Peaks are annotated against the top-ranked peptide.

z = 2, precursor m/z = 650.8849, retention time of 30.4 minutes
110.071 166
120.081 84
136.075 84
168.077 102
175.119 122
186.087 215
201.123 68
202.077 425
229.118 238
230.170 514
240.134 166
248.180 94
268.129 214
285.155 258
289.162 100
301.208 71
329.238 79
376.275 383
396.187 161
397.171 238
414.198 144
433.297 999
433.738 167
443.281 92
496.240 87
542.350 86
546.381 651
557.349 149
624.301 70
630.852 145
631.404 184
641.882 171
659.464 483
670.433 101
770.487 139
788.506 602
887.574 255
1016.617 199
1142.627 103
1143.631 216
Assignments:
y1: 376.275
y2: 433.297
y3: 546.381
y4: 659.464
y5: 788.506
y6: 887.574
y7: 1016.617
b2: 186.087
b3: 285.155
b4: 414.198
b2-H2O: 168.077
b3-NH3: 268.129
b4-H2O: 396.187
b4-NH3: 397.171
b5-NH3: 496.240
b6-H2O: 624.301
precursor-H2O 2+: 641.882
int(VE-CO): 201.123
int(VE): 229.118
cleaved tag: 230.170
Candidate: QGVEVELIGK[TMT6plex]
Confidence: secure
Mods: a TMT 6/10/11-plex tag on K10
Error: -3.7 ppm
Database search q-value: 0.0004
Protein match: TonB-dependent siderophore receptor (EU348_12360, A0A411DNI3)
Position in protein: 561-570
Neutral mass: 1299.755 Da
Order taken from the database: Q1-G2

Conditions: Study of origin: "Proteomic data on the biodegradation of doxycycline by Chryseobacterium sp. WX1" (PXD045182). Species of origin: Chryseobacterium sp. P567. Recorded for this sample: strain: WX1; material: cells; time: 24 h; medium: doxycycline degradation medium. The protein sample was treated with trypsin for digestion. Spectra were recorded on Orbitrap Exploris 480 using HCD fragmentation.